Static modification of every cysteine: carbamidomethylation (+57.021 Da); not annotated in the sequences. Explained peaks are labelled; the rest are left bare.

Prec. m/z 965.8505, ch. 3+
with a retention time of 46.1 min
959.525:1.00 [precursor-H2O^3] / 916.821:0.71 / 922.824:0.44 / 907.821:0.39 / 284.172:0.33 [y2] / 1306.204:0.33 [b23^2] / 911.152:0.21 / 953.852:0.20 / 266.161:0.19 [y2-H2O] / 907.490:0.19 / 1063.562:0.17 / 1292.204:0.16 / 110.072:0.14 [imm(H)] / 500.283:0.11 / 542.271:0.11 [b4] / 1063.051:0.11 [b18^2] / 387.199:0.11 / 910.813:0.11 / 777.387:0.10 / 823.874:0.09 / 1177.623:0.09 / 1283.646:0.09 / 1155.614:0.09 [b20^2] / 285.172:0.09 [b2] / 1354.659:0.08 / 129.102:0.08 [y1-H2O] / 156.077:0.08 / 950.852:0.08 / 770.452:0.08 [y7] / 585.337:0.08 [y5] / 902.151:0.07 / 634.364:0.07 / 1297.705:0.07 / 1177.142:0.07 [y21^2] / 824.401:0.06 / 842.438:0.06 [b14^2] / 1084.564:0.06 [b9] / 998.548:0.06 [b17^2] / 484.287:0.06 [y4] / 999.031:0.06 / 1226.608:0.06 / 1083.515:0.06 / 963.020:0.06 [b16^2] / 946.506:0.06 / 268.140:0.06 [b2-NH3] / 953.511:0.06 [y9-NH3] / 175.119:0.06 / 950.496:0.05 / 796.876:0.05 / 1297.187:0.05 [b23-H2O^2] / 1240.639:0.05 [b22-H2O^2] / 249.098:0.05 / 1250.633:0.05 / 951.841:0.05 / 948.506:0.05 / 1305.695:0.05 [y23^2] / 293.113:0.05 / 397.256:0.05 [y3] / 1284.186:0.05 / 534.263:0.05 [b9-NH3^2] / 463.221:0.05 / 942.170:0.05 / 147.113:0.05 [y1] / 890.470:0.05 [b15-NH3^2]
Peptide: QRQEWTAAIQMAIRLQAEGKTSLHK as its M+1 isotope
Estimated confidence: 0.90
Mods: none
Elemental formula: C125H208N40O37S
Calculated mass: 2893.5345 Da
Matched intensity: 44%
Backbone bonds with an ion: 12 of 24
Protein match: Differentially expressed in FDCP 6 homolog (DEF6, Q9H4E7)
Neutral mass: 2894.530 Da (M+1 peak)

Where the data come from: This one is from Homo sapiens. Enzymatic digestion was performed using trypsin. The method of fragmentation was HCD.